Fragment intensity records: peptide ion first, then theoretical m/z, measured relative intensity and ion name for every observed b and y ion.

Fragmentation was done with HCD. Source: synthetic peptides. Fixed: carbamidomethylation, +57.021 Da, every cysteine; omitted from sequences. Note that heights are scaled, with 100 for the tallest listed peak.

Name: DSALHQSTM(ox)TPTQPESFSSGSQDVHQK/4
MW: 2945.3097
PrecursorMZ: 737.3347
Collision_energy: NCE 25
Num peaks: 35
147.113 5 y1+
203.066 4 b2+
275.171 6 y2+
412.230 9 y3+
421.212 3 y7++
493.239 5 y9++
494.214 10 b9++
511.299 4 y4+
511.571 19 y14+++
524.246 3 b5+
536.755 7 y10++
544.737 13 b10++
610.289 4 y11++
620.290 44 y17+++
643.788 6 b12++
652.305 9 b6+
653.805 7 y12++
653.973 9 y18+++
707.817 6 b13++
718.326 5 y13++
739.337 3 b7+
766.852 100 y14++
808.364 3 y22+++
830.882 11 y15++
840.385 9 b8+
841.416 6 y7+
881.406 10 y16++
898.438 8 y8+
929.932 60 y17++
980.456 19 y18++
985.470 9 y9+
987.420 11 b9+
1072.502 7 y10+
1088.468 24 b10+
1532.698 3 y14+

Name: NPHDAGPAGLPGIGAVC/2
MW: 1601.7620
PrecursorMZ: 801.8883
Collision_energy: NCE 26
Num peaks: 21
179.048 30 y1+
278.117 30 y2+
406.175 15 y4+
519.260 4 y5+
542.762 7 b12++
592.247 4 b6+
599.304 5 b13++
627.815 33 b14++
663.333 29 b15++
673.334 92 y7+
712.868 16 b16++
760.337 5 b8+
786.418 5 y8+
817.359 11 b9+
930.443 100 b10+
1084.517 4 b12+
1197.601 26 b13+
1254.615 6 y14+
1254.623 6 b14+
1325.660 16 b15+
1424.728 10 b16+

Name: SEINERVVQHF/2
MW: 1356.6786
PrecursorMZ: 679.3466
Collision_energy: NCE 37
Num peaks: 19
166.086 8 y1+
217.082 37 b2+
303.145 57 y2+
330.166 3 b3+
365.180 7 b6++
431.204 4 y3+
514.767 3 y8++
530.272 2 y4+
571.309 5 y9++
573.251 3 b5+
596.807 3 b10++
729.353 26 b6+
785.442 4 y6+
828.421 23 b7+
914.484 4 y7+
927.489 40 b8+
1028.527 39 y8+
1055.548 100 b9+
1141.611 13 y9+